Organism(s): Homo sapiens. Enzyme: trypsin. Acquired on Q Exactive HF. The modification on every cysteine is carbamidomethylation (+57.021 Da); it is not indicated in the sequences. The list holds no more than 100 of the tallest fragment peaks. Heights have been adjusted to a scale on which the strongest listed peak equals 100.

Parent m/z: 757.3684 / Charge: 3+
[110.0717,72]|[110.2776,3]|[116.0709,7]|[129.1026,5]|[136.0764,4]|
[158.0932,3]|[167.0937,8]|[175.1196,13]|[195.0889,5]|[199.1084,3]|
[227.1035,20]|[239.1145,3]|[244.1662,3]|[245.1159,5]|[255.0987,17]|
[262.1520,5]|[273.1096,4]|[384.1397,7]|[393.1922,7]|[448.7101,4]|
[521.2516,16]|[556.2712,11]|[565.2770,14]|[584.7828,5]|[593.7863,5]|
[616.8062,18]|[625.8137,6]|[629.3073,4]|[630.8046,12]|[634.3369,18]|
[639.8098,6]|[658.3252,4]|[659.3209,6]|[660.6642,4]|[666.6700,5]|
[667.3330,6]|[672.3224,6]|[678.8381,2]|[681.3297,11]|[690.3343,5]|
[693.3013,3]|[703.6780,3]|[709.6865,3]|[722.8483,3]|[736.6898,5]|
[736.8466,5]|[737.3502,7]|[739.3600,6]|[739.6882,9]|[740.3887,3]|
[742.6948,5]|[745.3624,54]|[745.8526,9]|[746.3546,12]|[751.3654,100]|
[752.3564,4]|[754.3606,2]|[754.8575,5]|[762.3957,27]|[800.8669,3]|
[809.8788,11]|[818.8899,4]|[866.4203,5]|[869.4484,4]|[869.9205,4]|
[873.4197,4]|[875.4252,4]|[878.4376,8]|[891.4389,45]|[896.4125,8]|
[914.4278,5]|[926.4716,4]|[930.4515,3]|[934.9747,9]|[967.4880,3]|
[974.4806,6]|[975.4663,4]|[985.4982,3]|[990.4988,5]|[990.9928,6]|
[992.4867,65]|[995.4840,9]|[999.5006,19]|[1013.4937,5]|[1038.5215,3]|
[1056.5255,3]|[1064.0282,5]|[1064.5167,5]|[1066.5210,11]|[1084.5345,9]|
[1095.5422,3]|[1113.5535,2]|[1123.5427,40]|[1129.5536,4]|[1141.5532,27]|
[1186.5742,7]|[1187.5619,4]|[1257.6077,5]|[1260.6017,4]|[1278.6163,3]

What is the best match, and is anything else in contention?
(+42.01)-TEELNREVAGHTEQLQMSR - 90%

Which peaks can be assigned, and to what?
110.0717 H immonium; 116.0709 a(1); 158.0932 y(1)-NH3; 167.0937 int(GH-CO); 175.1196 y(1); 195.0889 int(GH); 239.1145 int(HT); 245.1159 a(2); 255.0987 b(2)-H2O; 262.1520 y(2); 273.1096 b(2); 384.1397 b(3)-H2O; 393.1922 y(3); 448.7101 b(7)-H2O^2+; 521.2516 y(4); 556.2712 y(9)-H2O^2+; 565.2770 y(9)^2+; 584.7828 y(10)-H2O^2+; 593.7863 y(10)^2+; 629.3073 y(11)^2+; 630.8046 b(11)-H2O^2+; 634.3369 y(5); 639.8098 b(11)^2+; 666.6700 y(17)^3+; 678.8381 y(12)^2+; 681.3297 b(12)-H2O^2+; 690.3343 b(12)^2+; 709.6865 y(18)^3+; 745.3624 y(6)-NH3; 745.8526 b(13)-H2O^2+; 746.3546 b(13)-H2O^2+ isotope; 751.3654 parent-H2O^3+; 754.8575 b(13)^2+; 762.3957 y(6); 809.8788 b(14)-H2O^2+; 818.8899 b(14)^2+; 866.4203 b(15)-H2O^2+; 869.9205 y(15)-NH3^2+; 873.4197 y(7)-H2O; 875.4252 b(15)^2+; 878.4376 y(15)^2+; 891.4389 y(7); 896.4125 b(7)-H2O; 914.4278 b(7); 926.4716 y(16)-NH3^2+; 930.4515 b(16)-H2O^2+; 934.9747 y(16)^2+; 974.4806 y(8)-H2O; 975.4663 y(8)-NH3; 985.4982 a(8); 990.4988 y(17)-H2O^2+; 990.9928 y(17)-NH3^2+; 992.4867 y(8); 995.4840 b(8)-H2O; 999.5006 y(17)^2+; 1013.4937 b(8); 1064.0282 y(18)^2+; 1066.5210 b(9)-H2O; 1084.5345 b(9); 1113.5535 a(10); 1123.5427 b(10)-H2O; 1129.5536 y(9); 1141.5532 b(10); 1186.5742 y(10); 1257.6077 y(11); 1260.6017 b(11)-H2O; 1278.6163 b(11)